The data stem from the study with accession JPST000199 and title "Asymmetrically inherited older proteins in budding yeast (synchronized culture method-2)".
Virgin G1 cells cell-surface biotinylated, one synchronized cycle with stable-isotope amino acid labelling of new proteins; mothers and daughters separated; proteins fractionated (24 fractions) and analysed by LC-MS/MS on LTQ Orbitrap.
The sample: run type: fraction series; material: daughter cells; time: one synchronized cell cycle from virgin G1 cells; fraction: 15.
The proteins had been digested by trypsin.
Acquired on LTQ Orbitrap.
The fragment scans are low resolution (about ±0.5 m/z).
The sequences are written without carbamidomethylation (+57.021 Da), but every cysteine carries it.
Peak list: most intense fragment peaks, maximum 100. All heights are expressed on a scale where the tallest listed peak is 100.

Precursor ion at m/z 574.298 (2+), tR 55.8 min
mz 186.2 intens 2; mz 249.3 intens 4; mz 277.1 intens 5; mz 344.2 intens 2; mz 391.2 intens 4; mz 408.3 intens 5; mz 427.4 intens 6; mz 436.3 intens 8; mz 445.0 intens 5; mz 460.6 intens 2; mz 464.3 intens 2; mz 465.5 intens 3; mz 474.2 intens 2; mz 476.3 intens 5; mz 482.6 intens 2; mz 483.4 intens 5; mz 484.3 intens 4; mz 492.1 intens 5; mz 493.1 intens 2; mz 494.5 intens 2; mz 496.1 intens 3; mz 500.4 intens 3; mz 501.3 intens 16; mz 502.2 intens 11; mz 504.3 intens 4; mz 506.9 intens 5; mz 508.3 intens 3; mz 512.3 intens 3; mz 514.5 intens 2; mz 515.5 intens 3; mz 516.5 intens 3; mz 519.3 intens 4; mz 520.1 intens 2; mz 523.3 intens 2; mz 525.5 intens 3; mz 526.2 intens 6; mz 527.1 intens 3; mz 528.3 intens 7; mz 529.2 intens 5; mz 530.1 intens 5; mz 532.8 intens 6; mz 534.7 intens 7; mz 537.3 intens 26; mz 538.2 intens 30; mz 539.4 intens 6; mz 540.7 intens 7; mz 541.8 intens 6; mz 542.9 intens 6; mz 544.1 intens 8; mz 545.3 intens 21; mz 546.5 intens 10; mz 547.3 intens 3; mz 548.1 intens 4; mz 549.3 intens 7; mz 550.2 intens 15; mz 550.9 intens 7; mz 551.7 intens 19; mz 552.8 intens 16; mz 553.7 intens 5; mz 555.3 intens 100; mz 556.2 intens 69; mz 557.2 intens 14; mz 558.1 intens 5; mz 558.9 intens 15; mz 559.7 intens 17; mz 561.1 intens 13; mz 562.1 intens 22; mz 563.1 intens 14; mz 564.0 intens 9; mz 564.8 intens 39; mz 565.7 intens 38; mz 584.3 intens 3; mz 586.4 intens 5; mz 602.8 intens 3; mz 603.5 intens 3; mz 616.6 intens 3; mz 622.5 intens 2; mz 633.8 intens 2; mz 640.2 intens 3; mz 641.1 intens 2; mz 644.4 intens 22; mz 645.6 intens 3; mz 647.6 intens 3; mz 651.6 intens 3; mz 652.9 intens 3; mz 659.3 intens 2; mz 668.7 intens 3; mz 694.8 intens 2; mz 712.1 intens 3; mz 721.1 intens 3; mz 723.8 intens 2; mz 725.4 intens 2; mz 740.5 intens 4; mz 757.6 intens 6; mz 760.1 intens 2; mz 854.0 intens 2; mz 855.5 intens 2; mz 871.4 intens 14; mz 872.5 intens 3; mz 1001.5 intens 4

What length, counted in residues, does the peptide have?
Residues: 9.

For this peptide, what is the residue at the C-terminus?
Lysine [K].

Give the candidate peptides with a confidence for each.
FENIVHNFK (prob. 0.99)

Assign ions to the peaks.
408.3 (y3), 545.3 (y4), 644.4 (y5), 871.4 (y7), 436.3 (y7(2+)), 504.3 (b4), 1001.5 (b8), 586.4 (b5-17), 645.6 (y5 isotope), 872.5 (y7 isotope)

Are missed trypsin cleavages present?
It has none.

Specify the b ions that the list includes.
b4 and b8.